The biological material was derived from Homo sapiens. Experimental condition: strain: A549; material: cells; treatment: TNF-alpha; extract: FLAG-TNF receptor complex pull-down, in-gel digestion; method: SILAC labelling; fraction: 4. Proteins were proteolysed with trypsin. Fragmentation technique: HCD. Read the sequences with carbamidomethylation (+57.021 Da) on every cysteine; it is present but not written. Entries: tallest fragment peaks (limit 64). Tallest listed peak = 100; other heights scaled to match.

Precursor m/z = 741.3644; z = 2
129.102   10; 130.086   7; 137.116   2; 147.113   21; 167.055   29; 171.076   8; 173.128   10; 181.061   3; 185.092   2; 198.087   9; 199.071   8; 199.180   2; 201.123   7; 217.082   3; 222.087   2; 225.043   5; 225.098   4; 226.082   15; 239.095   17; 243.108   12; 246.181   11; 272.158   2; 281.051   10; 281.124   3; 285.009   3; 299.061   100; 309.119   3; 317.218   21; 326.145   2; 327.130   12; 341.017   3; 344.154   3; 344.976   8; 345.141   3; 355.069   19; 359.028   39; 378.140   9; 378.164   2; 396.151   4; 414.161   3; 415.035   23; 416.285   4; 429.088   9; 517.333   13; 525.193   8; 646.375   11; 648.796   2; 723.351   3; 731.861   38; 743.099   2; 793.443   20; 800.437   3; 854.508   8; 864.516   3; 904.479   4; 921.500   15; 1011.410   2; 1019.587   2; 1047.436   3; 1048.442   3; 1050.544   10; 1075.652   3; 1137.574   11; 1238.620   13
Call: QNTSEQFETVAVK at M+1
P(correct): 0.90
Modified residues: none; Theoretical neutral mass: 1479.7205 Da; Explained intensity: 42%; Cleavages seen: 11 of 12; Order taken from the database: Q1-N2
Peak assignments:
129.102   10 y1-H2O; 130.086   7 y1-NH3; 137.116   2 none; 147.113   21 y1; 167.055   29 none; 171.076   8 none; 173.128   10 none; 181.061   3 none; 185.092   2 none; 198.087   9 none; 199.071   8 none; 199.180   2 none; 201.123   7 none; 217.082   3 none; 222.087   2 none; 225.043   5 none; 225.098   4 b2-H2O; 226.082   15 b2-NH3; 239.095   17 none; 243.108   12 b2; 246.181   11 y2; 272.158   2 internal TVA; 281.051   10 none; 281.124   3 none; 285.009   3 none; 299.061   100 none; 309.119   3 none; 317.218   21 y3; 326.145   2 b3-H2O; 327.130   12 b3-NH3; 341.017   3 none; 344.154   3 b3; 344.976   8 none; 345.141   3 internal SEQ; 355.069   19 none; 359.028   39 none; 378.140   9 none; 378.164   2 internal FET; 396.151   4 none; 414.161   3 b4-NH3; 415.035   23 none; 416.285   4 y4; 429.088   9 none; 517.333   13 y5; 525.193   8 none; 646.375   11 y6; 648.796   2 none; 723.351   3 none; 731.861   38 prec-H2O++; 743.099   2 none; 793.443   20 y7; 800.437   3 none; 854.508   8 none; 864.516   3 none; 904.479   4 y8-NH3; 921.500   15 y8; 1011.410   2 none; 1019.587   2 none; 1047.436   3 b9-H2O; 1048.442   3 b9-H2O 13C; 1050.544   10 y9; 1075.652   3 none; 1137.574   11 y10; 1238.620   13 y11